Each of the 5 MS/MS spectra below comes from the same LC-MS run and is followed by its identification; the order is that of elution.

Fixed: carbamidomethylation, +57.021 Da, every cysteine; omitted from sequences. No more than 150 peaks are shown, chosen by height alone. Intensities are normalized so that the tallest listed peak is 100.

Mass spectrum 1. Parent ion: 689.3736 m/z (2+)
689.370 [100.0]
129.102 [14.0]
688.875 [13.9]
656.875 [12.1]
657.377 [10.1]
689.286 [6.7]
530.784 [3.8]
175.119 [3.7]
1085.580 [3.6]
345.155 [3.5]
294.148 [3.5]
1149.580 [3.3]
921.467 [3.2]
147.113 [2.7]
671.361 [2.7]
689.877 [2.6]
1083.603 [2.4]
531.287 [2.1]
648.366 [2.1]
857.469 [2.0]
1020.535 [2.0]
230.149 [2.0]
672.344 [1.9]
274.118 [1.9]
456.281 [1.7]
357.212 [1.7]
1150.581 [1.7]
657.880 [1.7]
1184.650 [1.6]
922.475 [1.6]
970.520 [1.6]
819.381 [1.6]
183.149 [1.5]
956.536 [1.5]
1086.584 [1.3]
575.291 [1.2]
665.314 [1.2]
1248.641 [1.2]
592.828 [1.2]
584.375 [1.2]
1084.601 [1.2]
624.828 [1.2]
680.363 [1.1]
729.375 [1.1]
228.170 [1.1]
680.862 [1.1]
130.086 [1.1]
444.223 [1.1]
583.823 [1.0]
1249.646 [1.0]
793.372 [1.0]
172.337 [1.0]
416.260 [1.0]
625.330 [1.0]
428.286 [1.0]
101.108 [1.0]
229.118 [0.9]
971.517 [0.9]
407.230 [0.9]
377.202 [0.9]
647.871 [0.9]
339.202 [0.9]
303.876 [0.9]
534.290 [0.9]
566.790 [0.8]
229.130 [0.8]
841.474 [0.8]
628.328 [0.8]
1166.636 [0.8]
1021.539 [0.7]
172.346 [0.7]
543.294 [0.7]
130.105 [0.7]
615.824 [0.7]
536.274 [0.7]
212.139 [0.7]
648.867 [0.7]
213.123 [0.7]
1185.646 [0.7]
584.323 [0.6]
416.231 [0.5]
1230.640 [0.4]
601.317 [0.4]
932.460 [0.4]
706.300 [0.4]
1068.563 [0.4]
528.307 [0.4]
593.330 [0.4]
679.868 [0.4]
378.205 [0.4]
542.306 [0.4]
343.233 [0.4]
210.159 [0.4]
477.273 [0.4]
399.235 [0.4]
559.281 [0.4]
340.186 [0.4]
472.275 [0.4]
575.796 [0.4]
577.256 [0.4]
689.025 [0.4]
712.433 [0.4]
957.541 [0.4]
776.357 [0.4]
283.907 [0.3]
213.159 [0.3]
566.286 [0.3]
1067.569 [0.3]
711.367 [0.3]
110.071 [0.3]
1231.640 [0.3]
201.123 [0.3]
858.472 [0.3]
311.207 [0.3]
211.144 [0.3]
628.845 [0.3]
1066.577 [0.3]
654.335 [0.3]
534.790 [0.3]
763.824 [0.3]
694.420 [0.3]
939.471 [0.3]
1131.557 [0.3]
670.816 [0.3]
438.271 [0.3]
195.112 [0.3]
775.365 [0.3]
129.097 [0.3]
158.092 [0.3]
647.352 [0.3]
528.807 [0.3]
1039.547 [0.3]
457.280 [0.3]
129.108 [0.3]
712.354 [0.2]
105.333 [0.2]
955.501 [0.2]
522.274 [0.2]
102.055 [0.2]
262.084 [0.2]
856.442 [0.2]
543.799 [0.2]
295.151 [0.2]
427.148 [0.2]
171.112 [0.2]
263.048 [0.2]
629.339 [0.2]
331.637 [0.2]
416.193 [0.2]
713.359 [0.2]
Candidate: KVEVKQEEIM[+15.9949]K isolated at M+1 - very likely
Calculated mass: 1375.7381 Da; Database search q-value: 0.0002
What each peak is: {"101.108": "a1", "102.055": "imm. E", "129.102": "y1-18", "130.086": "y1-17", "130.105": "y1-18 isotope", "147.113": "y1", "210.159": "b2-18", "211.144": "b2-17", "228.170": "b2", "230.149": "y2-64", "294.148": "y2", "295.151": "y2 isotope", "339.202": "b3-18", "340.186": "b3-17", "343.233": "y3-64", "357.212": "b3", "407.230": "y3", "428.286": "a4", "438.271": "b4-18", "456.281": "b4", "457.280": "b4 isotope", "472.275": "y4-64", "536.274": "y4", "542.306": "b9^2", "543.294": "y9-64^2", "543.799": "y9-64^2 isotope", "566.286": "y9-18^2", "566.790": "y9-18^2 isotope", "575.291": "y9^2", "575.796": "y9^2 isotope", "584.375": "b5", "592.828": "y10-64^2", "593.330": "y10-64^2 isotope", "601.317": "y5-64", "615.824": "b10^2", "624.828": "y10^2", "625.330": "y10^2 isotope", "656.875": "precursor-64^2", "657.377": "precursor-64^2 isotope", "657.880": "precursor-64^2 2nd isotope", "665.314": "y5", "679.868": "precursor-18^2", "680.363": "precursor-17^2", "680.862": "precursor-17^2 isotope", "688.875": "precursor^2", "689.370": "precursor^2 isotope", "689.877": "precursor^2 2nd isotope", "694.420": "b6-18", "712.433": "b6", "729.375": "y6-64", "775.365": "y6-18", "776.357": "y6-17", "793.372": "y6", "841.474": "b7", "857.469": "y7-64", "858.472": "y7-64 isotope", "921.467": "y7", "922.475": "y7 isotope", "956.536": "y8-64", "957.541": "y8-64 isotope", "970.520": "b8", "971.517": "b8 isotope", "1020.535": "y8", "1021.539": "y8 isotope", "1066.577": "b9-17", "1083.603": "b9", "1084.601": "b9 isotope", "1085.580": "y9-64", "1086.584": "y9-64 isotope", "1131.557": "y9-18", "1149.580": "y9", "1150.581": "y9 isotope", "1166.636": "b10-64", "1184.650": "y10-64", "1185.646": "y10-64 isotope", "1230.640": "b10", "1231.640": "b10 isotope", "1248.641": "y10", "1249.646": "y10 isotope"}

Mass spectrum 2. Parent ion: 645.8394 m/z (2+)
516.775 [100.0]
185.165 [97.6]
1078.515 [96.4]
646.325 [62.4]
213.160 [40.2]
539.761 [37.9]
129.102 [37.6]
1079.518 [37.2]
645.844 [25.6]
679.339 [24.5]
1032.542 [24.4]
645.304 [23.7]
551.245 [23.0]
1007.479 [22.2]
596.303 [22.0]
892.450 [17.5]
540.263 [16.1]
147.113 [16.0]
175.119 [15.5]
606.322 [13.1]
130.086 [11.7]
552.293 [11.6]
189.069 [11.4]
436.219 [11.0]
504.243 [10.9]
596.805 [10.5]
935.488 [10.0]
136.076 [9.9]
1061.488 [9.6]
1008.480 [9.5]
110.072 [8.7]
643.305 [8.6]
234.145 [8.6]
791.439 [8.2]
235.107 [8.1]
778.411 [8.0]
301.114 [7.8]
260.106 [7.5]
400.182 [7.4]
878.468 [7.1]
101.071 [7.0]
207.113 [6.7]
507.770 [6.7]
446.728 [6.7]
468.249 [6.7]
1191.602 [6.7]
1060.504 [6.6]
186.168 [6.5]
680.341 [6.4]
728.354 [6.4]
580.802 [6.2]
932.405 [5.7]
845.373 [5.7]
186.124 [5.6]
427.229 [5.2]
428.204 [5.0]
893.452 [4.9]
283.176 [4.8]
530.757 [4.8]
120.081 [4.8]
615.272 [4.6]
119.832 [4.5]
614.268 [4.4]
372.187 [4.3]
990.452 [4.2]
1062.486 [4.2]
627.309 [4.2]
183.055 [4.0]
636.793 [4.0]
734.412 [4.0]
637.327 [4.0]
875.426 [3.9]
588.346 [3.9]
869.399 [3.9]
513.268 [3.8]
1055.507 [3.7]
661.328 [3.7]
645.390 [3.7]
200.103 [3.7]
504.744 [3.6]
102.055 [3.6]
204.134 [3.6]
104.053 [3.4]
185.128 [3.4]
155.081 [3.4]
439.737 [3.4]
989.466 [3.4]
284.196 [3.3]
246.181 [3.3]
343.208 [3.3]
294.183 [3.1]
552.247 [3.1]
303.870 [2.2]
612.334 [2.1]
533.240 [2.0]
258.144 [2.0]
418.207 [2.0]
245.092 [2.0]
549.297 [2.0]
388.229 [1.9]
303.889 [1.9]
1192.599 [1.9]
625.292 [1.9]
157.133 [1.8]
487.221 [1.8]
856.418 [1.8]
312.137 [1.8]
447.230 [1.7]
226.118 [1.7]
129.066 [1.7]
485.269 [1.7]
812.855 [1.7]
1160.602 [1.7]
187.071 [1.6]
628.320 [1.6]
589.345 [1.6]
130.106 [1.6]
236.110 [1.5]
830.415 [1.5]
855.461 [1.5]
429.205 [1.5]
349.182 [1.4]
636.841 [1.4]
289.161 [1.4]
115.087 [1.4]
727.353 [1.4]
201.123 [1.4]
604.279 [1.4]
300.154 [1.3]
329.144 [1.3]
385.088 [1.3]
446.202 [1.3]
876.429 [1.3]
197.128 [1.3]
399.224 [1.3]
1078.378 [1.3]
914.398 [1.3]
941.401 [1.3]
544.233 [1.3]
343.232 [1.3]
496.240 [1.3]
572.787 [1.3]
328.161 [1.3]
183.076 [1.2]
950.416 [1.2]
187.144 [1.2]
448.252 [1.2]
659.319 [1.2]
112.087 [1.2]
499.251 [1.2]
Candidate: VIADNVKDW[+15.9949]SK - very likely
Calculated mass: 1289.6616 Da; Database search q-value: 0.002
What each peak is: {"129.102": "y1-18", "130.086": "y1-17", "130.106": "y1-18 isotope", "147.113": "y1", "157.133": "IA-28 internal", "185.128": "IA internal", "185.165": "a2", "186.168": "a2 isotope", "187.071": "AD internal", "213.160": "b2", "234.145": "y2", "284.196": "b3", "300.154": "IAD internal", "301.114": "ADN internal", "329.144": "DNV internal", "399.224": "b4", "400.182": "ADNV internal", "418.207": "y3-18", "436.219": "y3", "446.202": "KDW[+15.9949] internal", "446.728": "y7^2", "447.230": "y7^2 isotope", "485.269": "a5", "496.240": "b5-17", "504.243": "y8^2", "504.744": "y8^2 isotope", "513.268": "b5", "530.757": "y9-18^2", "533.240": "y4-18", "539.761": "y9^2", "540.263": "y9^2 isotope", "551.245": "y4", "552.247": "y4 isotope", "572.787": "b10^2", "596.303": "y10^2", "596.805": "y10^2 isotope", "612.334": "b6", "637.327": "precursor-17^2", "661.328": "y5-18", "679.339": "y5", "680.341": "y5 isotope", "778.411": "y6", "855.461": "b8", "875.426": "y7-17", "876.429": "y7-17 isotope", "892.450": "y7", "893.452": "y7 isotope", "989.466": "y8-18", "990.452": "y8-17", "1007.479": "y8", "1008.480": "y8 isotope", "1060.504": "y9-18", "1061.488": "y9-17", "1062.486": "y9-17 isotope", "1078.515": "y9", "1079.518": "y9 isotope", "1191.602": "y10", "1192.599": "y10 isotope"}

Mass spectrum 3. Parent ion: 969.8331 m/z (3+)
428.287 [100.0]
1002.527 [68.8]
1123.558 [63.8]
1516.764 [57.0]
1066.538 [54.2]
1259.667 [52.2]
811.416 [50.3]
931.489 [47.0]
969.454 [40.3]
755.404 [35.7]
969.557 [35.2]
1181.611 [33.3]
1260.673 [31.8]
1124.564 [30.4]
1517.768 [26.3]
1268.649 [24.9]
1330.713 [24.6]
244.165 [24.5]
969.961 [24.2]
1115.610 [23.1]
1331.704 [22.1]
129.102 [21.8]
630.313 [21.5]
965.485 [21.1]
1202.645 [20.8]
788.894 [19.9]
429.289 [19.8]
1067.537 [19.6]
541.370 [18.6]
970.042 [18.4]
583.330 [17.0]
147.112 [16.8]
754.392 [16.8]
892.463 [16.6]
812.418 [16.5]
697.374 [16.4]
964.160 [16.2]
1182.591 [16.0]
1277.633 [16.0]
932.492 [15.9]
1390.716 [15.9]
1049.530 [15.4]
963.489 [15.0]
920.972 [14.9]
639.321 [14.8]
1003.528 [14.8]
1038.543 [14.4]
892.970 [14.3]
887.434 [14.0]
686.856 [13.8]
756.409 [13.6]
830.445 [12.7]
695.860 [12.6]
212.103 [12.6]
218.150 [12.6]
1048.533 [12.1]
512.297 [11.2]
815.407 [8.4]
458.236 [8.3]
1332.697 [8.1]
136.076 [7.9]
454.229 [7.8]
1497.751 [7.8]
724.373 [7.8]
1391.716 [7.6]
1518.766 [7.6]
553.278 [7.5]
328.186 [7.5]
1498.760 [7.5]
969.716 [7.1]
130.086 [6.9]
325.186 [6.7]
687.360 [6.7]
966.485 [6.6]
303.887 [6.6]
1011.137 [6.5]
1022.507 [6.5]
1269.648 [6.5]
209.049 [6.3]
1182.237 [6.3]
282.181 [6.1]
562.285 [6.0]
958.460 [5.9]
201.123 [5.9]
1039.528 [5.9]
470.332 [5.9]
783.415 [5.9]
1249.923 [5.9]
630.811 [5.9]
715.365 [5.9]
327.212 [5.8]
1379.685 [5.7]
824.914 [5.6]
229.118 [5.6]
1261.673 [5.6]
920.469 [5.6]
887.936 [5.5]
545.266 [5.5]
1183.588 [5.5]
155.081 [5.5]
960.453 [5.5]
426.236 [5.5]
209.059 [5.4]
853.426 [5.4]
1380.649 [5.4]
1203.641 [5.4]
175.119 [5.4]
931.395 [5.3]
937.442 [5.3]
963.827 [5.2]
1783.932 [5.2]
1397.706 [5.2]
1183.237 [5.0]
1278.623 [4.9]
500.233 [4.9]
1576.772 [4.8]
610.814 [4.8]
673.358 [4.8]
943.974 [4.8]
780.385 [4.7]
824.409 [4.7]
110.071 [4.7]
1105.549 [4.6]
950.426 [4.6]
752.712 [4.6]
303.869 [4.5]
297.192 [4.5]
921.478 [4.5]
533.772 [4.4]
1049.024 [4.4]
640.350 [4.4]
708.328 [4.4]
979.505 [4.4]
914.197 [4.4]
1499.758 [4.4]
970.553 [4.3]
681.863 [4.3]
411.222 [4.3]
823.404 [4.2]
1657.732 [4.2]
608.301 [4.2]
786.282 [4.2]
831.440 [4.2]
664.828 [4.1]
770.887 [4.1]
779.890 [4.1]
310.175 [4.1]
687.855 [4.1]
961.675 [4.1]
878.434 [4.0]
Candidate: AVRGQAGGGGPGTGPGLGEAGSLATCELPLAK isolated at M+1 - near certain
Calculated mass: 2905.4716 Da; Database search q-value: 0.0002
What each peak is: {"129.102": "y1-18", "130.086": "y1-17", "147.112": "y1", "155.081": "GP internal", "201.123": "y2-17", "212.103": "GGP internal", "218.150": "y2", "282.181": "PLA internal", "325.186": "GPGL internal", "327.212": "b3", "428.287": "y4", "429.289": "y4 isotope", "454.229": "PGLGE internal", "512.297": "b5", "533.772": "b13^2", "541.370": "y5", "553.278": "b14-18^2", "562.285": "b14^2", "583.330": "b6", "610.814": "b15^2", "630.313": "b16-18^2", "630.811": "b16-18^2 isotope", "639.321": "b16^2", "640.350": "b7", "686.856": "b17-18^2", "687.360": "b17-18^2 isotope", "695.860": "b17^2", "697.374": "b8", "715.365": "b18-18^2", "724.373": "b18^2", "754.392": "b9", "779.890": "b19-18^2", "780.385": "b19-17^2", "783.415": "a10", "788.894": "b19^2", "811.416": "b10", "812.418": "b10 isotope", "815.407": "b20-18^2", "824.409": "b20^2", "824.914": "b20^2 isotope", "830.445": "y7", "887.434": "b22-18^2", "887.936": "b22-18^2 isotope", "892.463": "y18^2", "892.970": "y18^2 isotope", "920.972": "y19^2", "921.478": "y19^2 isotope", "931.489": "y8", "932.492": "y8 isotope", "943.974": "b23-18^2", "963.489": "precursor-18^3", "963.827": "precursor-18^3 isotope", "964.160": "precursor-18^3 2nd isotope", "965.485": "b12", "966.485": "b12 isotope", "979.505": "b24-18^2", "1002.527": "y9", "1003.528": "y9 isotope", "1038.543": "a13", "1039.528": "y22-18^2", "1048.533": "y22^2", "1066.538": "b13", "1067.537": "b13 isotope", "1105.549": "y24^2", "1115.610": "y10", "1123.558": "b14", "1124.564": "b14 isotope", "1202.645": "y11", "1203.641": "y11 isotope", "1259.667": "y12", "1260.673": "y12 isotope", "1261.673": "y12 2nd isotope", "1277.633": "b16", "1330.713": "y13", "1390.716": "b17", "1391.716": "b17 isotope", "1516.764": "y15", "1517.768": "y15 isotope", "1518.766": "y15 2nd isotope", "1576.772": "b19", "1783.932": "y18"}

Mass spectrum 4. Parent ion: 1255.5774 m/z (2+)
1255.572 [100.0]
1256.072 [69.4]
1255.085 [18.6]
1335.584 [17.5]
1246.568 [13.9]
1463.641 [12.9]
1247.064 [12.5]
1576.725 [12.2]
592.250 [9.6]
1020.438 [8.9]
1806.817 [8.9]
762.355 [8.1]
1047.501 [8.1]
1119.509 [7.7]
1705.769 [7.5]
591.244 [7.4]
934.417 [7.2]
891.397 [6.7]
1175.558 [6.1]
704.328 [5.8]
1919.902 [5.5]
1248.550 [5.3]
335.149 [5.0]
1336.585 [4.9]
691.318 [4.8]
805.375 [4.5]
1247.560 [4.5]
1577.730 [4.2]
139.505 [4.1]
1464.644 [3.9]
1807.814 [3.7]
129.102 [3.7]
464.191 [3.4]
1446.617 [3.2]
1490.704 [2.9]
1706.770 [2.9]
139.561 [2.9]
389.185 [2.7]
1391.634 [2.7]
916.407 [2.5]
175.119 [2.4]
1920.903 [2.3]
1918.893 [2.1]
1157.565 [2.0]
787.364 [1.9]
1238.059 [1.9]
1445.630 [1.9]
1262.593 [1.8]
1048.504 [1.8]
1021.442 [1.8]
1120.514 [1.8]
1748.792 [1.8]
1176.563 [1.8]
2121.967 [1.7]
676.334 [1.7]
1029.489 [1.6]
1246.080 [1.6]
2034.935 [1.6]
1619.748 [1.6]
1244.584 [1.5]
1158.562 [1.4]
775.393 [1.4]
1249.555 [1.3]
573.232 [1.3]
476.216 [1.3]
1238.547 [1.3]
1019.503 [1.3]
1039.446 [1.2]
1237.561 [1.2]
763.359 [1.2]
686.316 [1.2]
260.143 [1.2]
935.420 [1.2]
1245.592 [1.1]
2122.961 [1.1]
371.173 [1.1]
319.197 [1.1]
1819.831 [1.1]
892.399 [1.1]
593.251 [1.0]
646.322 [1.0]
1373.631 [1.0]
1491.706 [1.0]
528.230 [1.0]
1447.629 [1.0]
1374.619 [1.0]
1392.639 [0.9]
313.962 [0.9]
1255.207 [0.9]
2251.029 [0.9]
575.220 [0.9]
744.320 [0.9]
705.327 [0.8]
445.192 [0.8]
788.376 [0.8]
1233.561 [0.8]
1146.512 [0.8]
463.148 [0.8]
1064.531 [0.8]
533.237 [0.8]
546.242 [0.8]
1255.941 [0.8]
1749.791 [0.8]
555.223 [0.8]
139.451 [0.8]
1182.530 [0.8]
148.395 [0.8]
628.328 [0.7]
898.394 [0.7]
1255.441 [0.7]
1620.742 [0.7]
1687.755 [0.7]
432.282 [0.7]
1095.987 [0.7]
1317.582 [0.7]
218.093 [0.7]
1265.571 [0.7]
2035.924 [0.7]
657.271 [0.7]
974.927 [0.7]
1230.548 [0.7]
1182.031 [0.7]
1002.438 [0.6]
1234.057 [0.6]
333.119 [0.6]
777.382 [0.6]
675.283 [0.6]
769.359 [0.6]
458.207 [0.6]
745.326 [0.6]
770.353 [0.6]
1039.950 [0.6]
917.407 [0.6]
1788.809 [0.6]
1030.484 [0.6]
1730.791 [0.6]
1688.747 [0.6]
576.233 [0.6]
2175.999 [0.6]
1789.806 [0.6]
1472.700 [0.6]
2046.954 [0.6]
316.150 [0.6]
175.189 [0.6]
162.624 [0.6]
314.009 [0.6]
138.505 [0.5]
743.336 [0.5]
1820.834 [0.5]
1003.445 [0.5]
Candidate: KMESDLTQ[+0.9840]LQSEVEEAVQECR - near certain
Calculated mass: 2509.1312 Da; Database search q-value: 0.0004
What each peak is: {"175.119": "y1", "260.143": "b2", "316.150": "SDL internal", "335.149": "y2", "371.173": "b3-18", "389.185": "b3", "445.192": "ESDL internal", "458.207": "b4-18", "463.148": "MESD internal", "464.191": "y3", "476.216": "b4", "573.232": "b5-18", "575.220": "y4-17", "591.244": "b5", "592.250": "y4", "593.251": "y4 isotope", "676.334": "a6", "686.316": "b6-18", "691.318": "y5", "704.328": "b6", "705.327": "b6 isotope", "762.355": "y6", "763.359": "y6 isotope", "777.382": "a7", "787.364": "b7-18", "805.375": "b7", "891.397": "y7", "892.399": "y7 isotope", "916.407": "b8-18", "917.407": "b8-18 isotope", "934.417": "b8", "935.420": "b8 isotope", "1002.438": "y8-18", "1003.445": "y8-18 isotope", "1019.503": "a9", "1020.438": "y8", "1021.442": "y8 isotope", "1029.489": "b9-18", "1030.484": "b9-18 isotope", "1047.501": "b9", "1048.504": "b9 isotope", "1119.509": "y9", "1120.514": "y9 isotope", "1175.558": "b10", "1176.563": "b10 isotope", "1230.548": "y10-18", "1244.584": "b11-18", "1245.592": "b11-18 isotope", "1246.568": "precursor-18^2", "1247.064": "precursor-18^2 isotope", "1247.560": "precursor-18^2 2nd isotope", "1248.550": "y10", "1249.555": "y10 isotope", "1255.572": "precursor^2", "1256.072": "precursor^2 isotope", "1262.593": "b11", "1317.582": "y11-18", "1335.584": "y11", "1336.585": "y11 isotope", "1373.631": "b12-18", "1391.634": "b12", "1392.639": "b12 isotope", "1445.630": "y12-18", "1446.617": "y12-17", "1447.629": "y12-17 isotope", "1463.641": "y12", "1464.644": "y12 isotope", "1472.700": "b13-18", "1490.704": "b13", "1491.706": "b13 isotope", "1576.725": "y13", "1577.730": "y13 isotope", "1619.748": "b14", "1620.742": "b14 isotope", "1687.755": "y14-18", "1688.747": "y14-18 isotope", "1705.769": "y14", "1706.770": "y14 isotope", "1730.791": "b15-18", "1748.792": "b15", "1749.791": "b15 isotope", "1788.809": "y15-18", "1789.806": "y15-18 isotope", "1806.817": "y15", "1807.814": "y15 isotope", "1819.831": "b16", "1820.834": "b16 isotope", "1918.893": "b17", "1919.902": "y16", "1920.903": "y16 isotope", "2034.935": "y17", "2035.924": "y17 isotope", "2046.954": "b18", "2121.967": "y18", "2122.961": "y18 isotope", "2175.999": "b19"}

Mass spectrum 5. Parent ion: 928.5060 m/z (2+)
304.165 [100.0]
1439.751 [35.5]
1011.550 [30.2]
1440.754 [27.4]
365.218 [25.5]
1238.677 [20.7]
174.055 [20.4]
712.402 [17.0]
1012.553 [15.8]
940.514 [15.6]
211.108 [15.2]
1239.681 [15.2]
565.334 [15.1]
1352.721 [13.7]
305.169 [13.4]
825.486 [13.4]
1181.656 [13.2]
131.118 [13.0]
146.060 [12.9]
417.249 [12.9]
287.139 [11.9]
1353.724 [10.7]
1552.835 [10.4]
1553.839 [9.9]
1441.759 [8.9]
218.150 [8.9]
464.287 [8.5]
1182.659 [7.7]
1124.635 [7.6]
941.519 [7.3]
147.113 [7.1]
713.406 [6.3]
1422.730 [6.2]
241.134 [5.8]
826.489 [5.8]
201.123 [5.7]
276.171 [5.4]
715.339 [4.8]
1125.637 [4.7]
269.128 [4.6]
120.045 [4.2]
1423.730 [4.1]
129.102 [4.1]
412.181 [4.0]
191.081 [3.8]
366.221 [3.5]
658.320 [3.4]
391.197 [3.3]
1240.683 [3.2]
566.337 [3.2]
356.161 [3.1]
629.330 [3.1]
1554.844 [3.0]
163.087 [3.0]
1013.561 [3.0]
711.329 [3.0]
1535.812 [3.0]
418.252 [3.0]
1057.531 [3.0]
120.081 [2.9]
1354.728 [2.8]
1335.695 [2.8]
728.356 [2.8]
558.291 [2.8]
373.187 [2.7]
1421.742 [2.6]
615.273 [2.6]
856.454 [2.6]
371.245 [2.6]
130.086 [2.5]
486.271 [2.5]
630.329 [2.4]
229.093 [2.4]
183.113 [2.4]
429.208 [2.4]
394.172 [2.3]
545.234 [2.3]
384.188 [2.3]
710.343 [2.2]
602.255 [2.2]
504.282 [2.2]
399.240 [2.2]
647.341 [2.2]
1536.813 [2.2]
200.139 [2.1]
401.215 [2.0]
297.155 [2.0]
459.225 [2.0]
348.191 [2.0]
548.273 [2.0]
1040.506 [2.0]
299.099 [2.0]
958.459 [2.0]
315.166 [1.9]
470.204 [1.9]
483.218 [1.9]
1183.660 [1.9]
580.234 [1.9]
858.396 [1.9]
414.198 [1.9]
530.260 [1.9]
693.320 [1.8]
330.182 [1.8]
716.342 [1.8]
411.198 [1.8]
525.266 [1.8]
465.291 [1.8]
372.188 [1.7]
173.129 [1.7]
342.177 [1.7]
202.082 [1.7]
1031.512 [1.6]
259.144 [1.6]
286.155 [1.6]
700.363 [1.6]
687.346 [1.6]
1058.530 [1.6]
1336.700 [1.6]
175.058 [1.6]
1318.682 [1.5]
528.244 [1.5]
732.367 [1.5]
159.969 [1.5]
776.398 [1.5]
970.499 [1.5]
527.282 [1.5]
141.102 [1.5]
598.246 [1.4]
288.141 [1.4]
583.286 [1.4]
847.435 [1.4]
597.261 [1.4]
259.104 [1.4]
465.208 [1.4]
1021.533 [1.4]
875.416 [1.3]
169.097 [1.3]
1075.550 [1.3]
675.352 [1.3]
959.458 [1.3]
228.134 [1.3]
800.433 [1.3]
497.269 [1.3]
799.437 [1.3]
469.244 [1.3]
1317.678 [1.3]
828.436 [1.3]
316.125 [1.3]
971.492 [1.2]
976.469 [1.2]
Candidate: LW[+3.9949]ISNGGLADIFTVFAK - very likely
Calculated mass: 1854.9880 Da; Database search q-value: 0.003
What each peak is: {"120.081": "imm. F", "129.102": "y1-18", "130.086": "y1-17", "147.113": "y1", "200.139": "y2-18", "201.123": "y2-17", "202.082": "SN internal", "218.150": "y2", "228.134": "GGL internal", "229.093": "NGG internal", "259.104": "SNG internal", "276.171": "a2", "286.155": "b2-18", "297.155": "ISN-18 internal", "304.165": "b2", "305.169": "b2 isotope", "315.166": "ISN internal", "316.125": "SNGG internal", "342.177": "NGGL internal", "348.191": "y3-17", "365.218": "y3", "366.221": "y3 isotope", "372.188": "ISNG internal", "373.187": "W[+3.9949]IS-18 internal", "391.197": "W[+3.9949]IS internal", "399.240": "b3-18", "417.249": "b3", "418.252": "b3 isotope", "464.287": "y4", "465.291": "y4 isotope", "486.271": "b4-18", "497.269": "y9-18^2", "504.282": "b4", "565.334": "y5", "566.337": "y5 isotope", "658.320": "b6-17", "712.402": "y6", "713.406": "y6 isotope", "715.339": "b7-17", "716.342": "b7-17 isotope", "732.367": "b7", "825.486": "y7", "826.489": "y7 isotope", "940.514": "y8", "941.519": "y8 isotope", "1011.550": "y9", "1012.553": "y9 isotope", "1013.561": "y9 2nd isotope", "1031.512": "b10", "1124.635": "y10", "1125.637": "y10 isotope", "1181.656": "y11", "1182.659": "y11 isotope", "1183.660": "y11 2nd isotope", "1238.677": "y12", "1239.681": "y12 isotope", "1240.683": "y12 2nd isotope", "1335.695": "y13-17", "1336.700": "y13-17 isotope", "1352.721": "y13", "1353.724": "y13 isotope", "1354.728": "y13 2nd isotope", "1421.742": "y14-18", "1422.730": "y14-17", "1423.730": "y14-17 isotope", "1439.751": "y14", "1440.754": "y14 isotope", "1441.759": "y14 2nd isotope", "1535.812": "y15-17", "1536.813": "y15-17 isotope", "1552.835": "y15", "1553.839": "y15 isotope", "1554.844": "y15 2nd isotope"}

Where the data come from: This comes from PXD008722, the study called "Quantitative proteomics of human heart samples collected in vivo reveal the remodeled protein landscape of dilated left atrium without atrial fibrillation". Source species: Homo sapiens. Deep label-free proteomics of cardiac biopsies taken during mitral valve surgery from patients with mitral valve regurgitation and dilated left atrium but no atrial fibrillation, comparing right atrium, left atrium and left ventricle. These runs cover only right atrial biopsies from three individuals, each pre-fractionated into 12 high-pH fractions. Tissue homogenized, TCA precipitated, reduced/alkylated, Lys-C/trypsin in-solution digest, C18 SepPak desalting, high-pH reversed-phase prefractionation into 12 fractions; nano-LC C18 1 h gradient, Q Exactive HF, positive ESI, data-dependent Top12 HCD. Conditions of this sample: material: right atrium biopsy; clinical group: mitral valve regurgitation; fraction: 7. Enzymatic digestion was performed using trypsin. Ions fragmented via HCD.